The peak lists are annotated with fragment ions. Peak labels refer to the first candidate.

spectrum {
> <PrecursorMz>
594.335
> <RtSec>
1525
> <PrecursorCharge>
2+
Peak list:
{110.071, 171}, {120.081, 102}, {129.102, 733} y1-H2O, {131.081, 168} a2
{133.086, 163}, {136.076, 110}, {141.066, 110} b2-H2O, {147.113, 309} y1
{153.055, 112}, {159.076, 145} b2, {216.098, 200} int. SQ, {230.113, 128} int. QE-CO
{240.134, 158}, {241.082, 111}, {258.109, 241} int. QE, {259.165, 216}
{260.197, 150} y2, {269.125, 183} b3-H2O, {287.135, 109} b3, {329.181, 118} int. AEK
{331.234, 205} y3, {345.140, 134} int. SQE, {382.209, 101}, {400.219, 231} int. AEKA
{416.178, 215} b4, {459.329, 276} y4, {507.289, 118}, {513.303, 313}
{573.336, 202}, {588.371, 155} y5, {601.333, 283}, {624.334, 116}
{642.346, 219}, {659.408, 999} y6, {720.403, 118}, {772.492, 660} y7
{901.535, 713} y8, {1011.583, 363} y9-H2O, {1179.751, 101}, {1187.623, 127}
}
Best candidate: ASQEIAEKALK
ID confidence: 99%
Mods: none | Formula: C51H90N14O18 | Calculated monoisotopic mass: 1186.6558 Da

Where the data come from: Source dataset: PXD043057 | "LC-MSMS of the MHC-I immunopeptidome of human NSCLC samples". The sample under study is from Homo sapiens. Experimental condition: material: lung tumor tissue; clinical group: non-small cell lung carcinoma; extract: MHC class I immunoprecipitation (W6/32), eluted peptides. The spectra come from peptides that were not subjected to protease digestion. Mass spectrometer used: orbitrap.